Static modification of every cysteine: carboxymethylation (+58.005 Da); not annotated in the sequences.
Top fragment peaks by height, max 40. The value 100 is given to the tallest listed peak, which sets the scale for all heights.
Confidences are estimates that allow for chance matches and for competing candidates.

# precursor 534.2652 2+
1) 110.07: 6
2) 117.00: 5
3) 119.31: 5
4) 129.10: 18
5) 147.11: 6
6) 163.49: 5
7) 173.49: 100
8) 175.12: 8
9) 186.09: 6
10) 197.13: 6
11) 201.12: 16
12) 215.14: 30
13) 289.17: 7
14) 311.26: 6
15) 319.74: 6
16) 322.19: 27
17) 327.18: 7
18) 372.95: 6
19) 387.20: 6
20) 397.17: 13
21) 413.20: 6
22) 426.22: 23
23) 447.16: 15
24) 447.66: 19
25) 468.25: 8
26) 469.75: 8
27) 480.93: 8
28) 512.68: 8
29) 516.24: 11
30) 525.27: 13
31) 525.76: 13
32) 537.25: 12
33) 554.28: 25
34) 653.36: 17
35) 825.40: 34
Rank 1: ELGDVQGHGR
Probability correct: 99%
Formula: C43H70N16O16; Mass error: +0.3 ppm; Bond coverage: 6 of 9; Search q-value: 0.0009; Taxon: Homo sapiens; Precursor neutral mass: 1066.516 Da; Residues whose order the peaks leave open: G3-D4, G7-G9
Fragment assignments: 110.07 Imm-H, 175.12 y1, 215.14 a2, 327.18 y6++, 397.17 b4-H2O, 413.20 y8++, 426.22 y4, 469.75 y9++, 525.27 p-H2O++, 525.76 p-NH3++, 537.25 y5-NH3, 554.28 y5, 653.36 y6, 825.40 y8

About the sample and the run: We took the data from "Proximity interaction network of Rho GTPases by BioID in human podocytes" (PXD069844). The specimen is from Homo sapiens. Experimental condition: material: immortalized podocytes, streptavidin pulldown; treatment: BioID bait Rac1; genotype: wild type. Protease used: trypsin. The instrument used was Orbitrap Fusion.